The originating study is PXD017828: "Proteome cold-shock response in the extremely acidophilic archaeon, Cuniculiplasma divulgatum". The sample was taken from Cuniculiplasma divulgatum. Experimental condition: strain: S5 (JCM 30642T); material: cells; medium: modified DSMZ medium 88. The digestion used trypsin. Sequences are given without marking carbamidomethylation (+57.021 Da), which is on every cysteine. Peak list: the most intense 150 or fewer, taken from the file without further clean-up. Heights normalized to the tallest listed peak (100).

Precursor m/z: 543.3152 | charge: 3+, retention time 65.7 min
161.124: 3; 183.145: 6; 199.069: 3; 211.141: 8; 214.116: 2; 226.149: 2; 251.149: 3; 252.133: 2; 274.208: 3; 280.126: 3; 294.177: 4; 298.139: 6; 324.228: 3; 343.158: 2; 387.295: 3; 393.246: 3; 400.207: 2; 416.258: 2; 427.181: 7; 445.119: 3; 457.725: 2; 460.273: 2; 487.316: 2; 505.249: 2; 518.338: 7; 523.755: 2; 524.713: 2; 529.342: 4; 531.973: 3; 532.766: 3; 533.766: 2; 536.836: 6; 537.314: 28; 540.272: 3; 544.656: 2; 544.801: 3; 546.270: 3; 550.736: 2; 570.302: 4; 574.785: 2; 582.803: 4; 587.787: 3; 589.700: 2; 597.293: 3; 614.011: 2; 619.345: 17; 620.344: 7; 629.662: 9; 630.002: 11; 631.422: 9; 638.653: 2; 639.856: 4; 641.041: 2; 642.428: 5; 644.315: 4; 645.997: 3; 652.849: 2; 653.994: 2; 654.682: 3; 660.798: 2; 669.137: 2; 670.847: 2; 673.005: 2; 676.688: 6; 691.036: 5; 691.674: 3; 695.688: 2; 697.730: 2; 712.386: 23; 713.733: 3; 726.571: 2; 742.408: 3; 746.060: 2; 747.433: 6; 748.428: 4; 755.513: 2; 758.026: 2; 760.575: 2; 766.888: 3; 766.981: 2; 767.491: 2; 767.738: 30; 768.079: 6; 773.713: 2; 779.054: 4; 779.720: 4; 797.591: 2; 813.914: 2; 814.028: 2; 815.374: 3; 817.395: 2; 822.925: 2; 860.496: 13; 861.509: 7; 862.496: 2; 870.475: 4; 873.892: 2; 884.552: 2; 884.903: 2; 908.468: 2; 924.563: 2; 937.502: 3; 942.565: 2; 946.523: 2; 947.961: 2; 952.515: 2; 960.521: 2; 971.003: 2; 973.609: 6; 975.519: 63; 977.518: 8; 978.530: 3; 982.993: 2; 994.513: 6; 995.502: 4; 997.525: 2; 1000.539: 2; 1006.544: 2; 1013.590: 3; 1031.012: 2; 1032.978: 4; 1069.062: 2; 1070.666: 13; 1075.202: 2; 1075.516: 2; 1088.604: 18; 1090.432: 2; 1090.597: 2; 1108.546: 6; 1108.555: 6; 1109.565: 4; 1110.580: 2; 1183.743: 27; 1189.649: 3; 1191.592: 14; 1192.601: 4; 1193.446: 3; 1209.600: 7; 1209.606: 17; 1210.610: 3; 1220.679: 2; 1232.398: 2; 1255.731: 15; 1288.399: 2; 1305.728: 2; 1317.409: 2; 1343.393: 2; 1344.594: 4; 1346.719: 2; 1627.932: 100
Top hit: ESVELPLLKPEVFK
Conf.: near certain, 99%
Mods: none; Elemental formula: C77H126N16O22; Monoisotopic mass: 1626.9233 Da; Bonds covered: 7 of 13; Protein's organism: Cuniculiplasma divulgatum; Precursor neutral mass: 1626.924 Da; Stretches of unproven order: E1-E4, P10-E11, F13-K14
Assignments: [(199.069, "b2-H2O"), (294.177, "y2"), (298.139, "b3-H2O"), (393.246, "y3"), (427.181, "b4-H2O"), (487.316, "y8++"), (537.314, "parent-H2O+++"), (540.272, "b5-H2O"), (619.345, "y5"), (620.344, "y5 M+1"), (747.433, "y6"), (973.609, "y8"), (1070.666, "y9"), (1183.743, "y10"), (1627.932, "parent")]